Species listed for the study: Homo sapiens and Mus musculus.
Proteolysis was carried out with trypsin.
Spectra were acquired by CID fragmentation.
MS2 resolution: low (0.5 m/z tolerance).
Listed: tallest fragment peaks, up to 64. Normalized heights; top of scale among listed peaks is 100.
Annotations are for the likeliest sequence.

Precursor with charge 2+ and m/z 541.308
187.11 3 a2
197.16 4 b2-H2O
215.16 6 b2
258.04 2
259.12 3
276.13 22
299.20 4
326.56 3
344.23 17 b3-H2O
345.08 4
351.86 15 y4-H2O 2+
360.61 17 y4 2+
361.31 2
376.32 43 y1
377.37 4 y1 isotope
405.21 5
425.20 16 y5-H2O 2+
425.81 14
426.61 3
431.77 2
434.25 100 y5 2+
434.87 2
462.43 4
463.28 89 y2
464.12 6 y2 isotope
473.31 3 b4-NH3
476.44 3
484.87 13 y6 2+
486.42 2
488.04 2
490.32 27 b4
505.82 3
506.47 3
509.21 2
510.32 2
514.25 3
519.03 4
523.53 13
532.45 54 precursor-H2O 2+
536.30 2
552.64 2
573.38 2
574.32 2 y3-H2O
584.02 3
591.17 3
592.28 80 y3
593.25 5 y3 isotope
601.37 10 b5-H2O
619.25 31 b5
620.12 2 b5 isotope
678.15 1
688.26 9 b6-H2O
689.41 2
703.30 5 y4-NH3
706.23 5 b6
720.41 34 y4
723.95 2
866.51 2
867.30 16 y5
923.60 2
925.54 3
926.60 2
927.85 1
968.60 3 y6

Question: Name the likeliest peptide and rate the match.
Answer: ITFQESK(tmt)
How sure: high, 99%

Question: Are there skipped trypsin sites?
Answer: No missed sites.

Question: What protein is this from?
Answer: Omega-amidase NIT2 (NIT2, Q9NQR4, Homo sapiens), residues 124 to 130 (not unique: other genes encoding it, 1).

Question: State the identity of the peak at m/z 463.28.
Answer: The peak at m/z 463.28 is y2: the last 2 residues (SK), charge 1+.

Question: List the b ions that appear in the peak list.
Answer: b2, b4, b5 and b6.